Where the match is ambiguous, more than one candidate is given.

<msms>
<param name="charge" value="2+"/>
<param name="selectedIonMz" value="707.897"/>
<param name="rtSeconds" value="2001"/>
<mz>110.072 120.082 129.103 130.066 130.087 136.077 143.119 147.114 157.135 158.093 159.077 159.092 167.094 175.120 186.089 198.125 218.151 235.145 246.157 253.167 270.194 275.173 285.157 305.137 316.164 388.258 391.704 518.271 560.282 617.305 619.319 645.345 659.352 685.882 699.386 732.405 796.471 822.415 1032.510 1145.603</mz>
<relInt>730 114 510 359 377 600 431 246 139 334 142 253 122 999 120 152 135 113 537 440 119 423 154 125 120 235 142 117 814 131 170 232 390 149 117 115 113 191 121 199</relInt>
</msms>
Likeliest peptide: LRLD[Carbamidomethyl]QLTANSAR 75%
Observed mass: 1413.779 Da
Ion assignments: 175.120: y1; 246.157: y2; 518.271: y5; 619.319: y6; 732.405: y7; 1032.510: y9; 1145.603: y10; 270.194: b2; 796.471: b6; 158.093: y1-17; 316.164: y3-17; 253.167: b2-17; 699.386: precursor-17^2

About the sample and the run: Sample source (organism): Homo sapiens. The sample was digested using trypsin. MS2 spectra: HCD, acquired on Orbitrap Fusion.